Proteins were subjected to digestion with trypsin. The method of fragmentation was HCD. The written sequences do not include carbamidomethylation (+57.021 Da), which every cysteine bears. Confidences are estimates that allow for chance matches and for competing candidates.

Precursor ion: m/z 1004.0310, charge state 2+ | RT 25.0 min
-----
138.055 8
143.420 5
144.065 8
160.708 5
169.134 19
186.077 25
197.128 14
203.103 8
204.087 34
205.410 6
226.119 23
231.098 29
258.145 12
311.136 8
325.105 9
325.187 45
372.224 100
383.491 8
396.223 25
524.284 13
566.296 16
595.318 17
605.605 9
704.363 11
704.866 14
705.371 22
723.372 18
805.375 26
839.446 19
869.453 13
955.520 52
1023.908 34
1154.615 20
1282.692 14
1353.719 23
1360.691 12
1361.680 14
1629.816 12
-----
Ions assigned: {"372.224": "y3", "955.520": "y9", "1154.615": "y11", "1353.719": "y13", "839.446": "y16^2", "231.098": "b2", "258.145": "y2-17", "203.103": "a2", "325.187": "internal PVQ", "396.223": "internal PVQA", "524.284": "internal PVQAQ", "595.318": "internal PVQAQA"}
Call: TEVPVQAQAQPAQSTVPQK (probable)
Modifications: none | Formula: C86H143N25O30 | Calculated mass: 2006.0433 Da | Mass error: +2.1 ppm | Share of listed intensity explained: 48% | Bond coverage: 6 of 18 | Measured neutral mass: 2006.047 Da